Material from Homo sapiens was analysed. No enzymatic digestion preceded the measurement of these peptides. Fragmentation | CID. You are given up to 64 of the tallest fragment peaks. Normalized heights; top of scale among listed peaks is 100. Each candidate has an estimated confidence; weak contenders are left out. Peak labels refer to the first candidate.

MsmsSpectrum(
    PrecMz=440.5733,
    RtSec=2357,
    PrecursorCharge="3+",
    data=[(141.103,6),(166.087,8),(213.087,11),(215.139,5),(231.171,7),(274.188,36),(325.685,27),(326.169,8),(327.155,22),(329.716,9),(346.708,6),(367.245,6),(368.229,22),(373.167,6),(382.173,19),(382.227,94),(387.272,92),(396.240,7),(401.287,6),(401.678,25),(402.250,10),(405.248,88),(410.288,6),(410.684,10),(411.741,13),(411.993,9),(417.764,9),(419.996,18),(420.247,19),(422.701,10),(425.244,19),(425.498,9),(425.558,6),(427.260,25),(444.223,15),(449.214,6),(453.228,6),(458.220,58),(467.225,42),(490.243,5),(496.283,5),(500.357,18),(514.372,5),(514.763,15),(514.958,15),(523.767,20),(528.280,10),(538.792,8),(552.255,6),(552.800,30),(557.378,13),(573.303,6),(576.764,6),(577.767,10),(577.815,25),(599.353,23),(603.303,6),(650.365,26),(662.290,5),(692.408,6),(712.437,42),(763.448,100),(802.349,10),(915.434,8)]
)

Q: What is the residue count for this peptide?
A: 12 residues.

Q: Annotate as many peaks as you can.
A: 274.188 -> y2, 387.272 -> y3, 500.357 -> y4, 557.378 -> y5, 329.716 -> y6²⁺, 490.243 -> b4, 662.290 -> b6, 382.173 -> b7²⁺, 410.684 -> b8²⁺, 467.225 -> b9²⁺, 523.767 -> b10²⁺, 573.303 -> b11²⁺, 373.167 -> b7-H2O²⁺, 802.349 -> b8-H2O, 401.678 -> b8-H2O²⁺, 915.434 -> b9-H2O, 458.220 -> b9-H2O²⁺, 514.763 -> b10-H2O²⁺

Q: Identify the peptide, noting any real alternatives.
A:
1. GRFEGDTGLIVR (very high, 99%)

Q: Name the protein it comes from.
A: Transcription elongation factor SPT5 (SUPT5H, O00267), residues 483 to 494.

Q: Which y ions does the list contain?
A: y2, y3, y4, y5 and y6.